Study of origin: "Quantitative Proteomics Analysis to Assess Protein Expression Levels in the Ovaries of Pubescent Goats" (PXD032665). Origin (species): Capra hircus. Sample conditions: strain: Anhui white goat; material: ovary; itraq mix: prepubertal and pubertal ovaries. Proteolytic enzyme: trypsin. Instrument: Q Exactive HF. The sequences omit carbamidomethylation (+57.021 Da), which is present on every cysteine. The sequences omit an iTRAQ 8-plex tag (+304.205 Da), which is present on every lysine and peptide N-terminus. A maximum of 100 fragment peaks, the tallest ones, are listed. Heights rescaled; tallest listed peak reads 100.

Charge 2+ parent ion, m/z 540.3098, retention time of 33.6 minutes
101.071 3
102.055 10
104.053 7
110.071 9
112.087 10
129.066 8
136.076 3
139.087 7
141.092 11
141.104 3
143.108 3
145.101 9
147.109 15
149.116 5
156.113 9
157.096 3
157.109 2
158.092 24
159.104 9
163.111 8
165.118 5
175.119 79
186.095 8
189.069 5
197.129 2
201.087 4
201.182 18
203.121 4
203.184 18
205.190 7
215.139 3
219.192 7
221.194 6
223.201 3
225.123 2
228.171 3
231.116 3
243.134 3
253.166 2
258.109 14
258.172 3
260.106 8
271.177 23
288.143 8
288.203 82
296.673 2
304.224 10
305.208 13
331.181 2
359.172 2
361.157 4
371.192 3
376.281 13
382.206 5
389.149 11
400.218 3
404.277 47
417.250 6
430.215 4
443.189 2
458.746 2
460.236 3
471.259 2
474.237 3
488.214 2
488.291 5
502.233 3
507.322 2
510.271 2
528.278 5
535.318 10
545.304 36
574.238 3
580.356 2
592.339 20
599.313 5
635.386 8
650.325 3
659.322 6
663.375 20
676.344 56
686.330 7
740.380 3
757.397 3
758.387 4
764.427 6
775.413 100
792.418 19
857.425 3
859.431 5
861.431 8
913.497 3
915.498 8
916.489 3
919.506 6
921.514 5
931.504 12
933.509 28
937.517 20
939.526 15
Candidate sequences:
- VMGAELR (50%)
- VMGAEIR (50%)
The I/L forms fit the peaks equally well.
Precursor neutral mass: 1078.605 Da
Peak labels (first sequence):
288.20  y2
175.12  y1
676.34  y6
404.28  b1
545.30  y5
158.09  y1-17
271.18  y2-17
592.34  b3
663.38  b4
792.42  b5
258.11  int GAE
376.28  a1
389.15  int MGAE
102.06  imm(E)
112.09  imm(R-17)
535.32  b2
635.39  a4
260.11  int MGA
129.07  int GA
104.05  imm(M)
764.43  a5
659.32  y6-17
417.25  y3
528.28  y5-17
488.29  y4
189.07  int MG
201.09  int AE
371.19  int GAEL
215.14  int EL-28
400.22  y3-17
101.07  int GA-28
243.13  int EL
507.32  a2
157.11  y1-18
471.26  y4-17
225.12  int EL-18